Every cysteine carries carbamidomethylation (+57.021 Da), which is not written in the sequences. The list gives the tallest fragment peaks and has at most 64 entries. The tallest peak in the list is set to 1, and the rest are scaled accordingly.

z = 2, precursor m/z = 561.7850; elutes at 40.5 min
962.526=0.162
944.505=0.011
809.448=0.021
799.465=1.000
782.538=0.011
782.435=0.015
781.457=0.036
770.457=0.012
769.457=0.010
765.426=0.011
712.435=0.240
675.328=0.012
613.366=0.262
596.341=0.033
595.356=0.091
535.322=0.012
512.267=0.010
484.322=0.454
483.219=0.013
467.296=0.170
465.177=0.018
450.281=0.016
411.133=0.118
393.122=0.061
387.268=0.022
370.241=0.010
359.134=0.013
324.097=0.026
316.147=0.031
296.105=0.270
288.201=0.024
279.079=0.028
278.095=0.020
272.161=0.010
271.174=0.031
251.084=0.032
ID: CYSVEPVLR (confident, 99%)
Chemical formula: C49H79N13O15S | Mass error: +1.4 ppm | Bonds covered: 7 of 8 | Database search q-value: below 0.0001 | Order not shown by the fragments: L8-R9
Assignments: 271.174 y2-17, 288.201 y2, 296.105 a2, 316.147 int. SVE, 324.097 b2, 370.241 y3-17, 387.268 y3, 393.122 b3-18, 411.133 b3, 467.296 y4-17, 484.322 y4, 595.356 y5-18, 596.341 y5-17, 613.366 y5, 712.435 y6, 781.457 y7-18, 782.435 y7-17, 799.465 y7, 944.505 y8-18, 962.526 y8

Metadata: Enzyme: trypsin. Data acquired on timsTOF Pro.